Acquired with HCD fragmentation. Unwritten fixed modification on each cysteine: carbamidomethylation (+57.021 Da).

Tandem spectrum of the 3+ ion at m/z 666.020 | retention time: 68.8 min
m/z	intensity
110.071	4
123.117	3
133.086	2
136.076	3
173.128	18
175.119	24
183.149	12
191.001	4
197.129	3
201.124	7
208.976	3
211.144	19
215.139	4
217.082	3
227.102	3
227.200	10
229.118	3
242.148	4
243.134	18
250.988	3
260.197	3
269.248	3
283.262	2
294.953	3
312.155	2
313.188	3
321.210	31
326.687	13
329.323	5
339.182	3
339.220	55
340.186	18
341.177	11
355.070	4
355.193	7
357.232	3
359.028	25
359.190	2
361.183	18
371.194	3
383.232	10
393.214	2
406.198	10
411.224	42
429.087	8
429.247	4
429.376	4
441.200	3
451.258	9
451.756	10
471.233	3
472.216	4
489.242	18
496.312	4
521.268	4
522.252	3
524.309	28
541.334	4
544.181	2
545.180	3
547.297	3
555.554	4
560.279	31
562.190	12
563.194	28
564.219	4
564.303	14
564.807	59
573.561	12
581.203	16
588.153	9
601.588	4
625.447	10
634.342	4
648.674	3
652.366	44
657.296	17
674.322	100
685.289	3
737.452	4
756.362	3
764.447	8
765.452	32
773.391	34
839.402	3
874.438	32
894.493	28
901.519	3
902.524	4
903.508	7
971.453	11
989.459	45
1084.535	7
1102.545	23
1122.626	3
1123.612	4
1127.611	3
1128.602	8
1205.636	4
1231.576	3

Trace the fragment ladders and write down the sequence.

The precursor sits at m/z 666.020 with charge 3+, so the neutral mass is 1995.038 Da.

y series, read from the C-terminus, starting from water plus a proton (19.018):
y1 175.119: +156.101 = R
y 361.183: +186.064 = possibly W, or A + D, or E + G (order not shown)
y 489.242: +128.059 = Q
y 560.279: +71.037 = A
y 674.322: +114.043 = N
y 773.391: +99.069 = V
y 874.438: +101.047 = T
y 989.459: +115.021 = D
y 1102.545: +113.086 = L/I
Beyond the last y ion, up to the whole peptide (MH+): 893.50 = a gap that this step does not resolve

For the b series, read from the N-terminus and start from a proton (1.007):
b2 211.144: +210.137 = possibly L/I + P (order not shown)
b3 340.186: +129.042 = E
b4 411.224: +71.038 = A
b5 524.309: +113.085 = L/I
b6 652.366: +128.057 = Q
b7 765.452: +113.086 = L/I
b8 894.493: +129.041 = E

Reading, N- to C-terminus: [gap 210.137]EALQLELDTVNAQ[gap 186.064]R (unresolved stretches are given as masses). L is written for L/I.

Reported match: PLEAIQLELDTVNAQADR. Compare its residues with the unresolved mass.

Gap 210.137 -> PL (210.137)
Gap 186.064 -> AD (186.064)
Peptide mass: 1995.027 Da (calculated).

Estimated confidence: 99%
Peaks accounted for: TV-CO internal at 173.128, y(1) at 175.119, a(2) at 183.149, TV internal at 201.124, b(2) at 211.144, LE-CO internal at 215.139, DT internal at 217.082, LD internal at 229.118, IQ internal at 242.148, LE internal at 243.134, AIQ internal at 313.188, b(3) at 340.186, y(3) at 361.183, QLE internal at 371.194, a(4) at 383.232, b(4)-H2O at 393.214, b(4) at 411.224, y(4)-H2O at 471.233, y(4)-NH3 at 472.216, y(4) at 489.242, a(5) at 496.312, b(5) at 524.309, y(5) at 560.279, b(6) at 652.366, y(6)-NH3 at 657.296, y(6) at 674.322, a(7) at 737.452, y(7)-NH3 at 756.362, b(7) at 765.452, y(7) at 773.391, y(8) at 874.438, b(8) at 894.493, y(9)-H2O at 971.453, y(9) at 989.459, y(10)-H2O at 1084.535, y(10) at 1102.545, b(11)-H2O at 1205.636